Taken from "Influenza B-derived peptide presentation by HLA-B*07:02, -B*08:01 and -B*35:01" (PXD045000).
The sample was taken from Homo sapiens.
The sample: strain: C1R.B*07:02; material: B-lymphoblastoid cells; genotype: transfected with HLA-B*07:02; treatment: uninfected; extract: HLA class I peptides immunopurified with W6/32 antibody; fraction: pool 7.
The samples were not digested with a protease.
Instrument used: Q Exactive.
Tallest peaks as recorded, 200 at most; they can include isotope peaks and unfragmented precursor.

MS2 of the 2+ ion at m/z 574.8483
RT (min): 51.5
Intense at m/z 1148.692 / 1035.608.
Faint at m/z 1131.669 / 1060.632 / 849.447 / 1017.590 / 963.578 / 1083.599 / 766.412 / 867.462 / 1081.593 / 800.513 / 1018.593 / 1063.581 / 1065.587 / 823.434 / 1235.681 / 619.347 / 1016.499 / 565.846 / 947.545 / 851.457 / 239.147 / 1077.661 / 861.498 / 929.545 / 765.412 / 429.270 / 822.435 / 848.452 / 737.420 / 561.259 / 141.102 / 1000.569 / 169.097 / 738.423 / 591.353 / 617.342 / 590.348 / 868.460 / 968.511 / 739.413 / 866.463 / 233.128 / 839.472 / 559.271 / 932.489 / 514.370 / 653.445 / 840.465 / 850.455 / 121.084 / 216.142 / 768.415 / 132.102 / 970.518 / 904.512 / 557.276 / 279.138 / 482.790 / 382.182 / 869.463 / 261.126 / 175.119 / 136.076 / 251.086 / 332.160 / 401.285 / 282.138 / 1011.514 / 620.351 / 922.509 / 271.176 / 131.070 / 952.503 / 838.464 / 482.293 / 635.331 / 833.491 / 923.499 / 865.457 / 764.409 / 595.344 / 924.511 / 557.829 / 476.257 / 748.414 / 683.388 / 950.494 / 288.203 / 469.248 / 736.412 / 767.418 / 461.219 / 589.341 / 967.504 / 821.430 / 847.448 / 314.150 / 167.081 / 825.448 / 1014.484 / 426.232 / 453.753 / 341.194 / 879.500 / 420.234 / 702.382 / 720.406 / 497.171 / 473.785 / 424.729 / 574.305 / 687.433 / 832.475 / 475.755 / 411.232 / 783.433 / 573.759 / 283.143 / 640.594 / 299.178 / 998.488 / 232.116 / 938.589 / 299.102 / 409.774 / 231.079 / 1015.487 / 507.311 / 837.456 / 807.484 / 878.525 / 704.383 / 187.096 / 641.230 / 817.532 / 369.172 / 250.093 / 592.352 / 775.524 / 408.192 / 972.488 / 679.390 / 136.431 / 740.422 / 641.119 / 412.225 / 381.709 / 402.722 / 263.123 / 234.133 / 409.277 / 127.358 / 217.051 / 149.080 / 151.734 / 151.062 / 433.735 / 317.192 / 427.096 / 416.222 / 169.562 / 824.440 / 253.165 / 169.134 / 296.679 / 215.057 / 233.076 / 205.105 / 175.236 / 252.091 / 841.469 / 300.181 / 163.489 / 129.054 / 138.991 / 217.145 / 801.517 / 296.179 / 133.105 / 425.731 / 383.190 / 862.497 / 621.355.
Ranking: {"APYFRLLRL": "90%"}
Calculated mass: 1147.6866 Da; Bond coverage: 7 of 8; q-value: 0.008; Protein's organism: Homo sapiens; Residues the ladder does not order: F4-R5
Peak identities:
ion	m/z
y1	132.102
y1 isotope	133.105
imm(Y)	136.076
a2	141.102
b2	169.097
y2-NH3	271.176
y2	288.203
b3-H2O	314.150
b3	332.160
y3	401.285
y6²⁺	409.277
b4-H2O	461.219
y7-NH3²⁺	482.293
y4	514.370
precursor-H2O²⁺	565.846
b5	635.331
y5-NH3	653.445
b6	748.414
y6-NH3	800.513
y6-NH3 isotope	801.517
y6	817.532
b7	861.498
b7 isotope	862.497
y7-NH3	963.578
b8-NH3	1000.569
b8	1017.590
b8 isotope	1018.593
y8-NH3	1060.632
y8	1077.661
precursor	1148.692